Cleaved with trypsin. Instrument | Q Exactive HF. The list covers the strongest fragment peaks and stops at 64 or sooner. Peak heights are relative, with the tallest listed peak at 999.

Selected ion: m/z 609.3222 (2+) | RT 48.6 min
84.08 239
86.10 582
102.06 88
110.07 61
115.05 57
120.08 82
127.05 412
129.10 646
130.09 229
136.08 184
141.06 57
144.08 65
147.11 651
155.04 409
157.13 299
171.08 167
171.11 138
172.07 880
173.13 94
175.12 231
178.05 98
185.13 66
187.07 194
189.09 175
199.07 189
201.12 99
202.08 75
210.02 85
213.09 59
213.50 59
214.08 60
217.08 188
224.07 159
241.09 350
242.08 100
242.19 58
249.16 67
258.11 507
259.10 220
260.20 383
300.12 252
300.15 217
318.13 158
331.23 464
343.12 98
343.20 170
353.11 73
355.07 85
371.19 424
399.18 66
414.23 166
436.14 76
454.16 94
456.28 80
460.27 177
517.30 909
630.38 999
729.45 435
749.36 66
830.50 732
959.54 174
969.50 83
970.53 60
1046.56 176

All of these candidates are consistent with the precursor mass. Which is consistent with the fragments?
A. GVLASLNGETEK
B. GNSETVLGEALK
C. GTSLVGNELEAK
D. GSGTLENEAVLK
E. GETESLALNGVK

B fits best.

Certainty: 99%
Peaks accounted for:
84.08 → imm(K-17)
86.10 → imm(L/I)
102.06 → imm(E)
129.10 → y1-18
130.09 → y1-17
144.08 → a2
147.11 → y1
155.04 → b2-17
157.13 → int(AL-28)
171.11 → int(LG)
172.07 → b2
173.13 → int(TV-28)
185.13 → int(AL)
187.07 → int(GE)
189.09 → int(SE-28)
199.07 → int(SE-18)
201.12 → int(TV)
202.08 → int(NS)
217.08 → int(SE)
241.09 → b3-18
242.08 → b3-17
242.19 → y2-18
258.11 → int(GEA)
259.10 → b3
260.20 → y2
300.12 → int(SET-18)
300.15 → int(LGE)
318.13 → int(SET)
331.23 → y3
371.19 → int(LGEA)
460.27 → y4
517.30 → y5
630.38 → y6
729.45 → y7
830.50 → y8
959.54 → y9
1046.56 → y10